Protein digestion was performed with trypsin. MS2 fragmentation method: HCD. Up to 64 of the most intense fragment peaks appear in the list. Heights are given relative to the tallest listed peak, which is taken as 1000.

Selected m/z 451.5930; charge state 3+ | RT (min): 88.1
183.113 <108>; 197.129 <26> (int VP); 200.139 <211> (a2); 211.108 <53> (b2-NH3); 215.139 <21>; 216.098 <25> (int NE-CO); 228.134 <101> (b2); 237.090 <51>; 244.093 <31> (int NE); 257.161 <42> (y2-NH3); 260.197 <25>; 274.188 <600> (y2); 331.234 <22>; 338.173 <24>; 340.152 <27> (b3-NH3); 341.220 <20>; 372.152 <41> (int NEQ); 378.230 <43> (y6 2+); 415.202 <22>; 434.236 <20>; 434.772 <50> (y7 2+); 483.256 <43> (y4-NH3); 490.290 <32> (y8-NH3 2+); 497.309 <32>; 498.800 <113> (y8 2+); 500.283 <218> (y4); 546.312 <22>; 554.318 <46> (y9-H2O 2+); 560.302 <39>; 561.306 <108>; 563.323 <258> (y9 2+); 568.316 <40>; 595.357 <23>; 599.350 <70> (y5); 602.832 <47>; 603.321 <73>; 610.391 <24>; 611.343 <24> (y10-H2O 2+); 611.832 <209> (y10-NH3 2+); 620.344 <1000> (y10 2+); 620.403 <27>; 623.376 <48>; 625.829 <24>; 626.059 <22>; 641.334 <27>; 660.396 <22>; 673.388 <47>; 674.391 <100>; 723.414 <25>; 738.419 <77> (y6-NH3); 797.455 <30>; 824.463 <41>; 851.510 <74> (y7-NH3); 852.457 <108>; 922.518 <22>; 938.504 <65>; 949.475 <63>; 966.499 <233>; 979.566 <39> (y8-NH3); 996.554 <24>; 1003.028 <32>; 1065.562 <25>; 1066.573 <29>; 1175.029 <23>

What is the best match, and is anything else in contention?
INEQIRVPEVR
Estimated confidence: very strong

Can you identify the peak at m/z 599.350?
That's y5 at m/z 599.350, in other words the last 5 residues (VPEVR), charge 1+.

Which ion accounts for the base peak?
m/z 620.344: y10 2+, the last 10 residues (NEQIRVPEVR), charge 2+.

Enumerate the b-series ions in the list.
b2.